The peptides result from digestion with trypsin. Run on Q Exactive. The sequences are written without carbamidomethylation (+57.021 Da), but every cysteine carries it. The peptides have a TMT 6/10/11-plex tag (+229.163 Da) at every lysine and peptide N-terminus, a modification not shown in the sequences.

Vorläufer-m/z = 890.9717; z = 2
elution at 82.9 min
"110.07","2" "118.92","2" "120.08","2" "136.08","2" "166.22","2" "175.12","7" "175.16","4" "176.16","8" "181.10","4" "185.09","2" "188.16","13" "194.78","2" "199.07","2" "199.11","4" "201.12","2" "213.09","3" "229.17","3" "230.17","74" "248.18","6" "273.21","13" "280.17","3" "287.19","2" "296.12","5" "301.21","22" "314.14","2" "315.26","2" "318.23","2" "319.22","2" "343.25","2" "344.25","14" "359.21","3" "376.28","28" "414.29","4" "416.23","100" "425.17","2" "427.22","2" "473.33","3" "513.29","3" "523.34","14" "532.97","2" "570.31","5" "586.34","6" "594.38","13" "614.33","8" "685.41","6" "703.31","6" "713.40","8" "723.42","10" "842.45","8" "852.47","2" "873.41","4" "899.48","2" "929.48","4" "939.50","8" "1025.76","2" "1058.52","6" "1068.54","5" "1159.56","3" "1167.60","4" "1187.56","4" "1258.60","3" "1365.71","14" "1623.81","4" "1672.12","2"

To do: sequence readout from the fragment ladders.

Given a precursor m/z of 890.9717 and a charge of 2+, the neutral mass equals 1779.929 Da.

y ladder, starting at 19.018 for water plus a proton, read from the C-terminus:
y1 376.28: +357.26 = K(+229.16)
y2 523.34: +147.06 = F
y3 594.38: +71.04 = A
y4 723.42: +129.04 = E
y5 852.47: +129.05 = E
y6 939.50: +87.03 = S
y7 1068.54: +129.04 = E
y8 1167.60: +99.06 = V
y10 1365.71: +198.11 = a mass that would fit P + T
The whole peptide (MH+) lies 415.23 above the last y ion, matching a mass that would fit W, or A + D, or E + G, after taking off the terminal +229.16

The b ions, taken from the N-terminus, build up from a proton (1.007):
b1 301.21: +300.20 = A with the terminal +229.16
b2 416.23: +115.02 = D
b3 513.29: +97.06 = P
b4 614.33: +101.04 = T
b5 713.40: +99.07 = V
b6 842.45: +129.05 = E
b7 929.48: +87.03 = S
b8 1058.52: +129.04 = E
b9 1187.56: +129.04 = E
b10 1258.60: +71.04 = A
Gap between the last b ion and the whole peptide (MH+, less water): 504.33 = a mass that would fit F + K(+229.16)

Matched to ADPTVESEEAFK, 1779.930 Da calc.

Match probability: 0.99
Fragment assignments:
120.08 imm(F)
181.10 int(PT-H2O)
185.09 int(DP-CO)
199.11 int(PT)
201.12 int(TV)
213.09 int(DP)
230.17 whole tag
273.21 a1
296.12 int(DPT-H2O)
301.21 b1
314.14 int(DPT)
376.28 y1
416.23 b2
427.22 int(PTVE)
513.29 b3
523.34 y2
586.34 a4
594.38 y3
614.33 b4
685.41 a5
713.40 b5
723.42 y4
842.45 b6
852.47 y5
929.48 b7
939.50 y6
1058.52 b8
1068.54 y7
1159.56 a9
1167.60 y8
1187.56 b9
1258.60 b10
1365.71 y10